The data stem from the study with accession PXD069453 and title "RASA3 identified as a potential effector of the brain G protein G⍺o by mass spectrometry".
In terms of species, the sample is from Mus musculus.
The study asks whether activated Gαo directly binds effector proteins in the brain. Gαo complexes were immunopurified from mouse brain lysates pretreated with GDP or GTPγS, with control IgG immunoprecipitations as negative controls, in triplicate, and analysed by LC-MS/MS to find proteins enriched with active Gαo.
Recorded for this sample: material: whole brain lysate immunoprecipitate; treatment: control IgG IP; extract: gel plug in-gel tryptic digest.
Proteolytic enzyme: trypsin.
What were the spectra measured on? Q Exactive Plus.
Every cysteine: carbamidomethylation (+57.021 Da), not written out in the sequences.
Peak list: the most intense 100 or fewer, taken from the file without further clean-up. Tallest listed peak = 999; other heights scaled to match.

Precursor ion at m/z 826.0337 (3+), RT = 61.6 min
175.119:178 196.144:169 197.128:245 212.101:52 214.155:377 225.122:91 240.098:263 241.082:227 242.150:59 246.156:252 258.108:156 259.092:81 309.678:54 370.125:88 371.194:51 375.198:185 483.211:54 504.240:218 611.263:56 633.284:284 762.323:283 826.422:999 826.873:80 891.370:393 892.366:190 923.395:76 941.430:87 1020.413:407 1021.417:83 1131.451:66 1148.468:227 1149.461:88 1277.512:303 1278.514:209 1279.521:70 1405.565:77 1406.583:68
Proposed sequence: QLEEEKNSLQEQQ[Deamidated]EEEEEAR, 95%
Elemental formula: C99H158N28O46
Monoisotopic mass: 2475.0885 Da
Share of listed intensity explained: 73%
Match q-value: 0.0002
Protein match: Myosin-10 (Myh10, Q61879)
Position in protein: 1340-1359
Taxon: Mus musculus
Observed mass: 2475.079 Da
Order not fixed by the main ion series: Q1-L2, E4-L9
Interpreted peaks: y1 (175.12) | a2 (214.16) | b2-NH3 (225.12) | int QE-H2O (240.10) | int EE-H2O (241.08) | b2 (242.15) | y2 (246.16) | int QE (258.11) | int EE (259.09) | b3 (371.19) | y3 (375.20) | b4-NH3 (483.21) | y4 (504.24) | b5-H2O (611.26) | y5 (633.28) | y6 (762.32) | y7 (891.37) | y7+i (892.37) | b8-NH3 (941.43) | y8 (1020.41) | y8+i (1021.42) | y9-NH3 (1131.45) | y9 (1148.47) | y9+i (1149.46) | y10 (1277.51) | y10+i (1278.51) | y10+2i (1279.52) | y11 (1405.57)